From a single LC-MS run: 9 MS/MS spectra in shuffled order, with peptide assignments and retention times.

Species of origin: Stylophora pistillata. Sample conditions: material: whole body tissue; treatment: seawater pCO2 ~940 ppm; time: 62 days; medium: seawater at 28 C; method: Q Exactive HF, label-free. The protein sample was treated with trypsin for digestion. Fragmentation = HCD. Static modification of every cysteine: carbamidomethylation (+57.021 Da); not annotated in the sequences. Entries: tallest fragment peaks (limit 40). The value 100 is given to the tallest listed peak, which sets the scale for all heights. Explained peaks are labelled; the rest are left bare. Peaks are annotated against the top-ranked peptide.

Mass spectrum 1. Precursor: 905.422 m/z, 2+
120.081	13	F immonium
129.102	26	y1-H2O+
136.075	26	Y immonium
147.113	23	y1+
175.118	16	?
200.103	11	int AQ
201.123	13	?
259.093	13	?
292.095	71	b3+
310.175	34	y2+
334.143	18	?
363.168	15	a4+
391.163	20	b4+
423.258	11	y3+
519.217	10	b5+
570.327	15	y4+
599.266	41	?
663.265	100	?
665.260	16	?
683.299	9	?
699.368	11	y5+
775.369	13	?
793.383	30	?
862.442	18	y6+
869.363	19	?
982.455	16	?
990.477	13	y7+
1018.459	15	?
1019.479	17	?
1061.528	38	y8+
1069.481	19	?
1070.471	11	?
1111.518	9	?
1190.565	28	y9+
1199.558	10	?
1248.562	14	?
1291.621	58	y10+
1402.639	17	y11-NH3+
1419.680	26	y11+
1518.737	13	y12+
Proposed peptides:
  SGM[Oxidation]VQTEAQYEFIYK (almost certain, 99%)
RT: 38.8 min

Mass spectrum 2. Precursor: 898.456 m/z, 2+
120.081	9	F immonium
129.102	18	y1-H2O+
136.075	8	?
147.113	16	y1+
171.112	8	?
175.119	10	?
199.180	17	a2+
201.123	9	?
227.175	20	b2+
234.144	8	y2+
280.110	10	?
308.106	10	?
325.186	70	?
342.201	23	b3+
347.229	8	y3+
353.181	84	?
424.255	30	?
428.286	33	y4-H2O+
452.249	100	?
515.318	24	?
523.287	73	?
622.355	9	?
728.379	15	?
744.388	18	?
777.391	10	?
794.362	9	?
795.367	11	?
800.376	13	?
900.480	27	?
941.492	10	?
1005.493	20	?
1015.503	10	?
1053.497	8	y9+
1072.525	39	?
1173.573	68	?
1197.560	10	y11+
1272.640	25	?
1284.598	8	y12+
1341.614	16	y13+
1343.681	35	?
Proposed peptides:
  ILDLGSGSGQDCFVLSK (highly likely, 90%)
RT: 55.3 min

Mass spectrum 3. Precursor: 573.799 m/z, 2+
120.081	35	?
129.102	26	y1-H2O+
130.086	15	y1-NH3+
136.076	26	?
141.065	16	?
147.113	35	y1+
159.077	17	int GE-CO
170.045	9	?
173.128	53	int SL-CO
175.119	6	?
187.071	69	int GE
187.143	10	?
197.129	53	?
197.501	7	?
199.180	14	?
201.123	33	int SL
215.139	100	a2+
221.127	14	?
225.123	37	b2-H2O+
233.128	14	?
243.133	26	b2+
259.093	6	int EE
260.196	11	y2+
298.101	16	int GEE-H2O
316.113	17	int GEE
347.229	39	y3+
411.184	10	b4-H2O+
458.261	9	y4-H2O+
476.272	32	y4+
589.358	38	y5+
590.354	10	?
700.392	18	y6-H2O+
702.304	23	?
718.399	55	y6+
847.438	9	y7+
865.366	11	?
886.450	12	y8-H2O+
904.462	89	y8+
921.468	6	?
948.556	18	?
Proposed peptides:
  ELGEELESLK (almost certain, 99%)
RT: 35.8 min

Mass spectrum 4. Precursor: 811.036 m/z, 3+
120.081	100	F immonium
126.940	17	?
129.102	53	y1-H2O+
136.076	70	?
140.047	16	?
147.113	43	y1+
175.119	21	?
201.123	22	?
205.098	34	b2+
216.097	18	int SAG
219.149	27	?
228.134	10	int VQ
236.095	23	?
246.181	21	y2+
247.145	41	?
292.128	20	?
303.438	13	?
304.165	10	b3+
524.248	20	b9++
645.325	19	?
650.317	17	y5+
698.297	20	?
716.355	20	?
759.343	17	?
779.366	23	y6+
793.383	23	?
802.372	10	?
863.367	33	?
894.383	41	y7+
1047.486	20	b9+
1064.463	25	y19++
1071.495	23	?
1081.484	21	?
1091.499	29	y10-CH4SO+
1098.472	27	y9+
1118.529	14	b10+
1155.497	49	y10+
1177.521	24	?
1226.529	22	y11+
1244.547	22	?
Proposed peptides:
  FGVQTDRQDASAGGFDEM[Oxidation]QEVK (almost certain, 99%)
RT: 35.8 min

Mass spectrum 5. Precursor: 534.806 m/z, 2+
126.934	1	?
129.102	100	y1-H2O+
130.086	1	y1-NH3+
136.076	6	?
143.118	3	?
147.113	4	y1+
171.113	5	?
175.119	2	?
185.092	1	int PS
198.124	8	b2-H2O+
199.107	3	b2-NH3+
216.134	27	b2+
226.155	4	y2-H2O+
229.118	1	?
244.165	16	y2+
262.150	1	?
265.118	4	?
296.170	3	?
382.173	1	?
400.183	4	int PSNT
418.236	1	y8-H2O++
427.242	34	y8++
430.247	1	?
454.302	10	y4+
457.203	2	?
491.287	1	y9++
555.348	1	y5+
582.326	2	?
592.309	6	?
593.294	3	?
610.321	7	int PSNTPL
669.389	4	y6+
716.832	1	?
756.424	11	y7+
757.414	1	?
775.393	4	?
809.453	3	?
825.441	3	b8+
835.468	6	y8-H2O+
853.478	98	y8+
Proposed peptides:
  SKPSNTPLPK (almost certain, 99%)
RT: 4.5 min

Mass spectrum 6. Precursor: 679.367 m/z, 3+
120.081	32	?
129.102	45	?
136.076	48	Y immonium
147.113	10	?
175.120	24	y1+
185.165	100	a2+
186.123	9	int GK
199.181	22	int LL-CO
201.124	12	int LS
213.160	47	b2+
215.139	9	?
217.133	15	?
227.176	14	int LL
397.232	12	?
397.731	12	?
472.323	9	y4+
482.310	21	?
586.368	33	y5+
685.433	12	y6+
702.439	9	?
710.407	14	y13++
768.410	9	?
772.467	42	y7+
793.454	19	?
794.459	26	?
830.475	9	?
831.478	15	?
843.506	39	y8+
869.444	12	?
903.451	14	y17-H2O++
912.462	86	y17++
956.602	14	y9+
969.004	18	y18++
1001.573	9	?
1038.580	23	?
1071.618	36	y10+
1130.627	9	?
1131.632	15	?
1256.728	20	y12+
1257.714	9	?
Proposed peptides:
  VLSSDDYGKDLASVNALLR (highly likely, 90%)
RT: 62.4 min

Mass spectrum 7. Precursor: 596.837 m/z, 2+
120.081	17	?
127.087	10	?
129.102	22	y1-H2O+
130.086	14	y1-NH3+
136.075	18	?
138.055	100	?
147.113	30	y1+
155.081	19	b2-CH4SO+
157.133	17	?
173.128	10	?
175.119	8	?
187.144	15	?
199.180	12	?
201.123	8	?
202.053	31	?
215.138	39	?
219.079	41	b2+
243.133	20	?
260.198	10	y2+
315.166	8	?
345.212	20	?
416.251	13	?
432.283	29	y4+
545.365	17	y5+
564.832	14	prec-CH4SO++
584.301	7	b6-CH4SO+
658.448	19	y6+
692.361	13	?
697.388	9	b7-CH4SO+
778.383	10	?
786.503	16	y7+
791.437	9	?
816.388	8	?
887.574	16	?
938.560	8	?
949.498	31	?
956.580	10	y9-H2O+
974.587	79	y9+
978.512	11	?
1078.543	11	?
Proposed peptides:
  AM[Oxidation]STQLITAIK (almost certain, 99%)
RT: 29.2 min

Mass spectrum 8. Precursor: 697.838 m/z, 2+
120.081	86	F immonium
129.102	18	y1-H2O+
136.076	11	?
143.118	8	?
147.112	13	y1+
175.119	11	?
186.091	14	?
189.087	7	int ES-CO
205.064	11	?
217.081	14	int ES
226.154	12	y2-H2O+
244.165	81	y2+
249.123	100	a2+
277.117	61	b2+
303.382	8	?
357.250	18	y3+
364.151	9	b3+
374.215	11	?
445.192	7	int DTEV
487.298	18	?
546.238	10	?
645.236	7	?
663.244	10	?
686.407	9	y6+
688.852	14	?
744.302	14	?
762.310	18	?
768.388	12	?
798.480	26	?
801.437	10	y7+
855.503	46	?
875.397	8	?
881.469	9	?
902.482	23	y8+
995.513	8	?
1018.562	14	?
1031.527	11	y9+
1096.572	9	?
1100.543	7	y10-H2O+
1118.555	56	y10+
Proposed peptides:
  FESETDTEVIPK (almost certain, 99%)
RT: 28.5 min

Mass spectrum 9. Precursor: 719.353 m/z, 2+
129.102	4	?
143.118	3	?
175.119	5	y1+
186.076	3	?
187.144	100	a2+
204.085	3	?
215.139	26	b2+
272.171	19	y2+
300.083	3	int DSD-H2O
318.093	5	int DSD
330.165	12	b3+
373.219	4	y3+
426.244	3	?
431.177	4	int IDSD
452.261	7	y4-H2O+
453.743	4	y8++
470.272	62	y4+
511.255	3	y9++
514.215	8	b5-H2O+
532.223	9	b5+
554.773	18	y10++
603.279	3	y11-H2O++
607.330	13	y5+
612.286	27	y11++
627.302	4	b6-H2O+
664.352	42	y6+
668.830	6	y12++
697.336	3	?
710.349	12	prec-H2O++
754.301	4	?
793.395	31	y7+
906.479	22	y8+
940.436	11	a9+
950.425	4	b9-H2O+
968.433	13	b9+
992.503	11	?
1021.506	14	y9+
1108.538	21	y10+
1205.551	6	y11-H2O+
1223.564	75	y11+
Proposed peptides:
  TIDSDLEGHPTPR (almost certain, 99%)
RT: 16.7 min